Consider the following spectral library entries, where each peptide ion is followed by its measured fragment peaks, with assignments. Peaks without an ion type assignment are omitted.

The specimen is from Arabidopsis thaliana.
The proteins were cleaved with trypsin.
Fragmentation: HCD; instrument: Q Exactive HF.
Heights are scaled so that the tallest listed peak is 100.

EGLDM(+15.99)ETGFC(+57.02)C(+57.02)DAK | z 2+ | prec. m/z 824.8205
102.0561: 18 "a1"
129.1024: 28 "y1-H2O"
147.1135: 23 "y1"
187.0710: 31 "b2"
201.1229: 100 "y2-NH3"
218.1518: 14 "y2"
397.1725: 59 "b4-H2O"
544.2090: 24 "y9++"
653.2368: 57 "y5"
857.3243: 56 "y7"
958.3763: 55 "y8"
1087.4175: 18 "y9"
Match confidence: firm

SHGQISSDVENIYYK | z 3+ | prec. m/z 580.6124
102.0553: 24 "immonium E"
110.0717: 25 "immonium H"
129.1026: 42 "y1-H2O"
130.0867: 36 "y1-NH3"
136.0759: 41 "immonium Y"
147.1127: 70 "y1"
186.0873: 9 "int(GQ)"
201.1233: 25 "int(IS)"
203.0661: 8 "int(SD)"
225.0991: 44 "b2"
228.1341: 15 "int(NI)"
229.1183: 19 "int(VE)"
244.0924: 34 "int(EN)"
272.0876: 17 "int(SSD-H2O)"
290.0980: 9 "int(SSD)"
305.6515: 35 "b6++"
310.1752: 58 "y2"
357.1754: 21 "int(ENI)"
391.1968: 8 "int(NIY)"
406.6774: 7 "b8++"
410.1778: 86 "b4"
473.2397: 85 "y3"
495.2678: 23 "a5"
523.2618: 92 "b5"
586.3203: 21 "y4"
592.2812: 22 "b6-H2O"
610.2974: 19 "b6"
700.3665: 66 "y5"
794.3452: 8 "b8-H2O"
811.4006: 17 "y6-H2O"
812.3568: 100 "b8"
829.4112: 100 "y6"
911.4212: 24 "b9"
928.4857: 35 "y7"
1040.4719: 8 "b10"
1043.5031: 24 "y8"
1130.5345: 22 "y9"
1154.5089: 8 "b11"
Match confidence: firm

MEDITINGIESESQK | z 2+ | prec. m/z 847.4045
104.0536: 10 "immonium M"
129.1024: 11 "y1-H2O"
147.1131: 15 "y1"
171.1124: 8 "int(GI)"
228.1340: 7 "int(IN)"
233.0952: 20 "a2"
258.1437: 8 "y2-NH3"
261.0905: 32 "b2"
285.1558: 16 "int(ING)"
312.1557: 9 "int(DIT-H2O)"
329.1812: 9 "int(TIN)"
330.1646: 10 "int(DIT)"
362.2053: 15 "y3"
376.1175: 100 "b3"
461.2058: 26 "a4"
489.1996: 13 "b4"
572.2372: 24 "b5-H2O"
578.2783: 22 "y5"
590.2466: 20 "b5"
685.3190: 9 "b6-H2O"
707.3181: 19 "y6"
820.4070: 7 "y7"
877.4266: 30 "y8"
974.4390: 8 "y9-NH3"
991.4678: 66 "y9"
1104.5476: 35 "y10"
1188.5688: 7 "y11-NH3"
1205.6030: 59 "y11"
1318.6665: 7 "y12"
1433.7192: 14 "y13"
Match confidence: firm